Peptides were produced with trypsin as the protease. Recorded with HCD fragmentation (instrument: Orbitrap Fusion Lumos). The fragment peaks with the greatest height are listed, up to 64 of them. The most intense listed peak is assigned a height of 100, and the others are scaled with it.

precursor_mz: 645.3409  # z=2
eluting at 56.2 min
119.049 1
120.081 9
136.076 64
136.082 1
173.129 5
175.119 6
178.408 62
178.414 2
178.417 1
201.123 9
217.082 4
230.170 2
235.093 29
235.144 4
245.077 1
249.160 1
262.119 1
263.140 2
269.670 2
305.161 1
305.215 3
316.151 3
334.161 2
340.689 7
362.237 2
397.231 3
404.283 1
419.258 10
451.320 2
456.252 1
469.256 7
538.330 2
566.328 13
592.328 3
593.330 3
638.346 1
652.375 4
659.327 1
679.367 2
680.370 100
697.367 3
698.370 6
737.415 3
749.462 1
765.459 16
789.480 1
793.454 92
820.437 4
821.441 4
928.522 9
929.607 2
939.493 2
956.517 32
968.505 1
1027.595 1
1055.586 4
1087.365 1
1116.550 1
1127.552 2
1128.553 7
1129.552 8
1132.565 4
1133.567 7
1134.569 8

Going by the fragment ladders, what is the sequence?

Precursor m/z = 645.3409, charge = 2+, neutral mass = 1288.667 Da.

The b ions, taken from the N-terminus, build up from a proton (1.007):
b1 362.237: +361.230 = G with the terminal +304.21
b2 419.258: +57.021 = G
b3 566.328: +147.070 = F
b4 680.370: +114.042 = N
b5 793.454: +113.084 = L/I
b6 956.517: +163.063 = Y
b7 1055.586: +99.069 = V
MH+ less water exceeds the last b ion by 216.08, corresponding to possibly D + T, or E + S

That gives [+304.2071]-GGFNLYV[gap 216.08]; these steps do not settle the rest. L is written for L/I.

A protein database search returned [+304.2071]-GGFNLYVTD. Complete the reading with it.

216.08 = TD (calculated 216.075)
Its calculated mass is 1288.662 Da, and the precursor gives 1288.667.

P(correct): 0.99
Ion assignments: 680.370: b4+ | 793.454: b5+ | 136.076: immonium Y | 956.517: b6+ | 235.093: y2+ | 765.459: a5+ | 566.328: b3+ | 419.258: b2+ | 201.123: internal VT | 928.522: a6+ | 120.081: immonium F | 173.129: internal VT-CO | 217.082: y2-H2O+ | 235.144: internal YV-CO | 652.375: a4+ | 1055.586: b7+ | 316.151: y3-H2O+ | 305.215: whole tag | 362.237: b1+ | 939.493: b6-NH3+ | 263.140: internal YV | 538.330: a3+ | 334.161: y3+ | 262.119: internal FN | 1027.595: a7+